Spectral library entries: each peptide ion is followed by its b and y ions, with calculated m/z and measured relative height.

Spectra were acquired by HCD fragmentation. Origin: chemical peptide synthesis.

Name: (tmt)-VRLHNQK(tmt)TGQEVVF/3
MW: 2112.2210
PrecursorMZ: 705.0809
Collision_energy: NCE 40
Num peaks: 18
166.086 46 y(1)
243.174 15 b(2)++
265.155 27 y(2)
329.239 12 b(1)
368.245 15 b(4)++
425.266 19 b(5)++
485.340 15 b(2)
489.296 15 b(6)++
598.424 8 b(3)
667.925 15 b(7)++
718.449 19 b(8)++
735.483 15 b(4)
746.959 23 b(9)++
810.989 54 b(10)++
849.526 12 b(5)
875.510 100 b(11)++
925.044 19 b(12)++
977.584 15 b(6)

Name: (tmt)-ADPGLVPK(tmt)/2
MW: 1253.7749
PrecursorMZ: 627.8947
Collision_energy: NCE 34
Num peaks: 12
301.207 11 b(1)
376.276 5 y(1)
416.234 100 b(2)
473.328 78 y(2)
570.308 3 b(4)
572.397 7 y(3)
683.393 12 b(5)
685.481 1 y(4)
742.502 1 y(5)
782.461 13 b(6)
839.555 24 y(6)
954.582 2 y(7)

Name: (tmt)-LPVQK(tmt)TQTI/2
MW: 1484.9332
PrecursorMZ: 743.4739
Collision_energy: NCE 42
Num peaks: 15
132.102 2 y(1)
233.150 2 y(2)
343.254 100 b(1)
440.307 10 b(2)
512.850 7 b(5)++
539.375 11 b(3)
563.373 5 b(6)++
572.350 1 y(8)++
627.403 6 b(7)++
667.434 10 b(4)
677.927 2 b(8)++
819.514 13 y(5)
947.572 11 y(6)
1046.641 4 y(7)
1143.693 37 y(8)

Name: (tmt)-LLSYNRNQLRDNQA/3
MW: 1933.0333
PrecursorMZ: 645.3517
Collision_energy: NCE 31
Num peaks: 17
343.254 100 b(1)
456.338 68 b(2)
488.793 82 b(6)++
543.370 73 b(3)
545.814 50 b(7)++
557.789 14 y(9)++
603.284 100 y(5)
609.843 82 b(8)++
666.385 59 b(9)++
696.342 23 y(11)++
706.434 41 b(4)
716.369 59 y(6)
739.858 41 y(12)++
796.400 86 y(13)++
820.477 18 b(5)
844.427 50 y(7)
958.470 41 y(8)

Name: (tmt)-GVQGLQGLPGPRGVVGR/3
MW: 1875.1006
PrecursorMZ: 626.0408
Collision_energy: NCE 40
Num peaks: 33
175.119 49 y(1)
232.140 12 y(2)
287.192 26 b(1)
331.209 7 y(3)
370.730 5 y(7)++
386.260 28 b(2)
399.241 2 y(8)++
430.277 5 y(4)
447.767 28 y(9)++
487.299 26 y(5)
504.309 5 y(10)++
514.319 28 b(3)
532.820 9 y(11)++
571.340 100 b(4)
596.849 7 y(12)++
653.391 7 y(13)++
681.902 21 y(14)++
684.424 53 b(5)
695.412 5 b(12)++
723.923 2 b(13)++
740.453 2 y(7)
745.931 21 y(15)++
773.457 7 b(14)++
795.465 9 y(16)++
797.474 2 y(8)
812.483 28 b(6)
822.991 5 b(15)++
851.502 23 b(16)++
869.504 79 b(7)
894.527 14 y(9)
982.588 16 b(8)
1064.632 5 y(11)
1362.796 2 y(14)

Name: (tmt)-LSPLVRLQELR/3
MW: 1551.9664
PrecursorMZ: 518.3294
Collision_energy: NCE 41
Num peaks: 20
175.119 74 y(1)
273.156 3 y(4)++
288.203 100 y(2)
343.254 24 b(1)
407.748 2 y(6)++
417.246 9 y(3)
430.286 87 b(2)
448.300 18 b(6)++
457.283 4 y(7)++
504.842 5 b(7)++
545.304 22 y(4)
562.351 14 y(9)++
568.871 25 b(8)++
605.867 18 y(10)++
633.393 53 b(9)++
640.423 57 b(4)
658.388 39 y(5)
689.935 11 b(10)++
739.492 10 b(5)
1123.695 2 y(9)

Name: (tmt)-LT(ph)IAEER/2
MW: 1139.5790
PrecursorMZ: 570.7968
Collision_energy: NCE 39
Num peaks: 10
175.119 80 y(1)
304.162 100 y(2)
343.254 33 b(1)
433.204 5 y(3)
504.241 13 y(4)
524.268 3 b(2)
617.325 29 y(5)
637.352 3 b(3)
708.389 5 b(4)
837.432 4 b(5)

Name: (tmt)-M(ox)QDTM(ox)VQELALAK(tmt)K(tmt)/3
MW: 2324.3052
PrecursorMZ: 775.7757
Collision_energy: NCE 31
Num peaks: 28
367.270 16 y(2)++
376.276 82 y(1)
402.789 30 y(3)++
459.331 57 y(4)++
494.850 47 y(5)++
505.264 9 b(2)
551.392 70 y(6)++
615.913 22 y(7)++
620.291 46 b(3)
679.942 35 y(8)++
721.339 15 b(4)
729.476 21 y(9)++
802.994 15 y(10)++
804.571 100 y(3)
853.518 63 y(11)++
868.374 45 b(5)
911.031 14 y(12)++
917.655 77 y(4)
967.443 36 b(6)
975.061 22 y(13)++
988.692 81 y(5)
1095.501 8 b(7)
1101.776 32 y(6)
1224.544 20 b(8)
1230.819 26 y(7)
1337.628 6 b(9)
1358.877 13 y(8)
1408.665 6 b(10)

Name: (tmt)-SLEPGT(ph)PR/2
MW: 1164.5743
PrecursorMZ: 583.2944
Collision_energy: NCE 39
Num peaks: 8
175.119 25 y(1)
272.172 100 y(2)
317.202 11 b(1)
430.286 13 b(2)
559.329 57 b(3)
607.260 2 y(5)
656.382 3 b(4)
713.403 5 b(5)

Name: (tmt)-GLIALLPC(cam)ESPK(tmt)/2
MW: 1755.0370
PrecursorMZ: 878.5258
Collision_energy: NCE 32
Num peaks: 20
287.192 4 b(1)
376.276 4 y(1)
400.276 16 b(2)
473.328 29 y(2)
473.747 3 y(6)++
513.360 23 b(3)
560.361 15 y(3)
584.397 31 b(4)
689.403 4 y(4)
697.481 54 b(5)
810.565 74 b(6)
849.434 4 y(5)
946.487 100 y(6)
1059.571 23 y(7)
1067.648 1 b(8)
1172.655 11 y(8)
1196.691 5 b(9)
1243.692 14 y(9)
1283.723 6 b(10)
1356.776 5 y(10)

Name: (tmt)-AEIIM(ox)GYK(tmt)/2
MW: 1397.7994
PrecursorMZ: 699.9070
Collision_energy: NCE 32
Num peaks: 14
301.207 56 b(1)
376.276 53 y(1)
430.250 100 b(2)
539.339 20 y(2)
543.334 98 b(3)
596.361 66 y(3)
656.418 78 b(4)
743.396 37 y(4)
803.453 17 b(5)
856.480 27 y(5)
860.475 12 b(6)
969.564 23 y(6)
1023.538 12 b(7)
1098.607 16 y(7)

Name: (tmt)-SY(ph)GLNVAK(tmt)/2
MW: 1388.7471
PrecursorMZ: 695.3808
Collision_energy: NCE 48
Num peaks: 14
317.202 93 b(1)
376.276 100 y(1)
447.313 76 y(2)
537.283 14 y(7)++
546.381 24 y(3)
560.232 21 b(2)
617.253 37 b(3)
660.424 18 y(4)
730.337 22 b(4)
773.508 3 y(5)
830.530 6 y(6)
844.380 62 b(5)
943.449 10 b(6)
1014.486 5 b(7)